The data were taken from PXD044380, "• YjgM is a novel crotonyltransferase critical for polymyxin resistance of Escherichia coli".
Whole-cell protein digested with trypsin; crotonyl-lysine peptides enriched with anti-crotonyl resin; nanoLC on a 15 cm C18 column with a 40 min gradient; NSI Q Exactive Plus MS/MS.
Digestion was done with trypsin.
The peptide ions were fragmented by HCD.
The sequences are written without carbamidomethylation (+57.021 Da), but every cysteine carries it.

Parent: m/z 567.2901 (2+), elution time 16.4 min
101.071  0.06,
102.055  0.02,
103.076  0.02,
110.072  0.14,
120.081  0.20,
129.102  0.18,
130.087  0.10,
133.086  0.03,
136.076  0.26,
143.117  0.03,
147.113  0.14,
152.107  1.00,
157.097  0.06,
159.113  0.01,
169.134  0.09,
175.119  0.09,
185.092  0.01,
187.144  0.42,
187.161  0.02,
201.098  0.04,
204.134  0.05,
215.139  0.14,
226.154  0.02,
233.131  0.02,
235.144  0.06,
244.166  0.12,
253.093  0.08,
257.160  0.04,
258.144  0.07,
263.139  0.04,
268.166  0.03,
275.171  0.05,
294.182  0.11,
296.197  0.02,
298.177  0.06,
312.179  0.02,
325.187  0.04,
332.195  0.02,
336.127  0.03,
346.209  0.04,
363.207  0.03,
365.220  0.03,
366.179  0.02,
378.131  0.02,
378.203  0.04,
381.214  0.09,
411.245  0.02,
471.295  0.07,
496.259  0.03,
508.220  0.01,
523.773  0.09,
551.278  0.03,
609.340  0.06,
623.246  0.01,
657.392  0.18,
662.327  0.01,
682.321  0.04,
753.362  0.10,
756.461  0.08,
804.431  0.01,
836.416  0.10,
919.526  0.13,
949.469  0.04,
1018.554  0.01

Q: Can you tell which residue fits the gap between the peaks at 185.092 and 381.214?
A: The observed gap, 196.122, agrees with the residue mass of lysine (K) with crotonylation, 196.121.

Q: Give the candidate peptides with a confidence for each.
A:
#1 SPK(+68.03)AADAMFK | 90%

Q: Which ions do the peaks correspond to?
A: 147.113 y1+, 294.182 y2+, 496.259 y4+, 682.321 y6+, 753.362 y7+, 523.773 y9++, 185.092 b2+, 381.214 b3+, 129.102 y1-H2O+, 130.087 y1-NH3+, 363.207 b3-H2O+, 157.097 a2+, 120.081 F immonium

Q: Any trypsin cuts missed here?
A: None present.

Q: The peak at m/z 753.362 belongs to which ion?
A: mz=753.362; ion=y7+; description=the last 7 residues (AADAMFK), charge 1+